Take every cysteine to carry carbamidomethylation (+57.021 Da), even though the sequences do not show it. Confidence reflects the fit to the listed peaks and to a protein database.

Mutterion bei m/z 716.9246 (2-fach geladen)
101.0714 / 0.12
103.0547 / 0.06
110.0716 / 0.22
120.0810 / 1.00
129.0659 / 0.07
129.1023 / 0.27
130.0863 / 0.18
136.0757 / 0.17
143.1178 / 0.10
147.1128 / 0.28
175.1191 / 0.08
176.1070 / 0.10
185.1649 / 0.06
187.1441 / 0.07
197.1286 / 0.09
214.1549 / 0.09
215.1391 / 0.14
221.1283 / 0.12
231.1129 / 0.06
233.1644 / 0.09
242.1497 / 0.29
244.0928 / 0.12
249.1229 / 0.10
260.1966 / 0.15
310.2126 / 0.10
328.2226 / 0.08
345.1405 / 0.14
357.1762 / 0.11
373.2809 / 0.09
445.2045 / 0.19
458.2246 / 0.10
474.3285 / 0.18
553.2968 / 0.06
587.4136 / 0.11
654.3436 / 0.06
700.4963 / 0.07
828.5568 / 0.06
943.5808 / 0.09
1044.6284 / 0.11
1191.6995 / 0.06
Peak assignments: 101.0714 a2, 120.0810 immonium F, 129.0659 b2, 129.1023 y1-H2O, 130.0863 y1-NH3, 147.1128 y1, 187.1441 internal LT-CO, 197.1286 internal LT-H2O, 214.1549 a3, 215.1391 internal LT, 221.1283 internal FT-CO, 231.1129 internal FT-H2O, 242.1497 b3, 244.0928 internal DQ, 249.1229 internal FT, 260.1966 y2, 310.2126 internal LLT-H2O, 328.2226 internal LLT, 345.1405 internal TDQ, 357.1762 internal DQL, 373.2809 y3, 458.2246 internal TDQL, 474.3285 y4, 587.4136 y5, 700.4963 y6, 828.5568 y7, 943.5808 y8, 1044.6284 y9, 1191.6995 y10
Peptide call: AGIFTDQLLTLLK (0.99)
Modifications: none; Chemical formula: C67H113N15O19; Precursor mass error: +0.6 ppm; Matched intensity: 79%; Bonds covered: 11 of 12; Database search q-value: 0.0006; Taxon: Rattus norvegicus; Precursor neutral mass: 1431.835 Da; Cleavage: one end was not made by the enzyme; Residues whose order the peaks leave open: A1-G2

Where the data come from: This sample is of Rattus norvegicus origin. Recorded for this sample: method: nanoLC-MS/MS, data-dependent acquisition, label-free. For digestion, trypsin was used.